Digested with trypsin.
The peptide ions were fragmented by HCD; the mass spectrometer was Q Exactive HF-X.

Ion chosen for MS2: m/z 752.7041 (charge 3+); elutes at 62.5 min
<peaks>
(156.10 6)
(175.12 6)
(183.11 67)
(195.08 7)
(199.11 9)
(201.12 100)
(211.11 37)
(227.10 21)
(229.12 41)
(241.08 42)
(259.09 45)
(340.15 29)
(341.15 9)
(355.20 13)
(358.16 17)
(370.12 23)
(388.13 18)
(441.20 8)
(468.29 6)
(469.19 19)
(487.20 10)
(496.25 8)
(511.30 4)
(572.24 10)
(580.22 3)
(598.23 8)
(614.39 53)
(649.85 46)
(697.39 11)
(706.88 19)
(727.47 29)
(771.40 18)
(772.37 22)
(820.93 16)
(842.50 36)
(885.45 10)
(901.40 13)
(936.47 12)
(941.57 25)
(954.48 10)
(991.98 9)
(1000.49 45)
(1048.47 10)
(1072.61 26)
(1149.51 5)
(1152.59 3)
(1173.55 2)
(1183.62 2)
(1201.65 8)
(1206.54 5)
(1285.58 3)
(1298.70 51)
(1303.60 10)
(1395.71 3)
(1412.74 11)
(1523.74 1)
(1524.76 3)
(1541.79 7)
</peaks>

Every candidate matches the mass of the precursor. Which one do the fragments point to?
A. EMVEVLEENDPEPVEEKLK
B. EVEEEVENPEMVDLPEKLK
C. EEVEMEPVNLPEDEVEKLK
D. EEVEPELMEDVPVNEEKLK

Choice B (EVEEEVENPEMVDLPEKLK). Tally of matched b and y ions: 3 for A, 17 for B, 6 for C and 4 for D.

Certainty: 0.99
Annotation: 201.12 -> a(2)+, 614.39 -> y(5)+, 1298.70 -> y(11)+, 649.85 -> y(11)++, 259.09 -> int. EE, 241.08 -> int. EE-H2O, 229.12 -> b(2)+, 211.11 -> b(2)-H2O+, 842.50 -> y(7)+, 340.15 -> b(3)-H2O+, 727.47 -> y(6)+, 1072.61 -> y(9)+, 941.57 -> y(8)+, 370.12 -> int. EEE-H2O, 227.10 -> int. PE, 706.88 -> y(12)++, 469.19 -> b(4)-H2O+, 388.13 -> int. EEE, 771.40 -> y(13)++, 358.16 -> b(3)+, 820.93 -> y(14)++, 355.20 -> int. PEK, 1412.74 -> y(12)+, 572.24 -> int. PEMVD, 885.45 -> y(15)++, 487.20 -> b(4)+, 199.11 -> int. PE-CO, 341.15 -> int. ENP, 598.23 -> b(5)-H2O+, 1201.65 -> y(10)+, 1541.79 -> y(13)+, 468.29 -> int. LPEK, 1395.71 -> y(12)-NH3+, 1524.76 -> y(13)-NH3+
Apparently also in the isolation window: EQPPRFAQPGTFEFEYASR (3+), giving 175.12 -> y(1)+, 496.25 -> y(4)+, 901.40 -> y(7)+, 954.48 -> b(8)+, 1048.47 -> y(8)+, 1206.54 -> y(10)+, 1303.60 -> y(11)+